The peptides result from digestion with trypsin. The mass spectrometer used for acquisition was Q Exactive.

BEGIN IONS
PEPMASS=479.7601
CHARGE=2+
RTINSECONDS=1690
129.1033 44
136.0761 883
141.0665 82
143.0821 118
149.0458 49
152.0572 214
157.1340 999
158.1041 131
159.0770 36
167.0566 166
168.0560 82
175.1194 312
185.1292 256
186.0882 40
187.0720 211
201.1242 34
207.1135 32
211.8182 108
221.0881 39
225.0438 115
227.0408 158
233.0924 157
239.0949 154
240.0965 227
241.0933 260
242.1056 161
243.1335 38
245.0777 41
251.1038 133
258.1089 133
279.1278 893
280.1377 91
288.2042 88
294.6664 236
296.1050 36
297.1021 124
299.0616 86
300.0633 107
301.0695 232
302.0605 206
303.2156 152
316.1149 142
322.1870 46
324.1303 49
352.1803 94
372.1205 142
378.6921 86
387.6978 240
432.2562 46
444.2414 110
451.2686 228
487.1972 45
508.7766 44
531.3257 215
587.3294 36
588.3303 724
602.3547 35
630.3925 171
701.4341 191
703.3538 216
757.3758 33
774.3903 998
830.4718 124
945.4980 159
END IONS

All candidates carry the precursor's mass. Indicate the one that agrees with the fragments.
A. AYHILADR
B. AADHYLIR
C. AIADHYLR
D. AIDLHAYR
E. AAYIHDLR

Result: C, AIADHYLR. Totals of matched b and y ions: 3 for A, 5 for B, 11 for C, 5 for D and 4 for E.

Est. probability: 99%
Ions assigned: 175.1194 = y1, 288.2042 = y2, 451.2686 = y3, 588.3303 = y4, 294.6664 = y4^2+, 703.3538 = y5, 352.1803 = y5^2+, 774.3903 = y6, 387.6978 = y6^2+, 444.2414 = y7^2+, 185.1292 = b2, 378.6921 = y6-H2O^2+, 157.1340 = a2, 159.0770 = internal AD-CO, 187.0720 = internal AD, 324.1303 = internal ADH, 487.1972 = internal ADHY, 136.0761 = immonium Y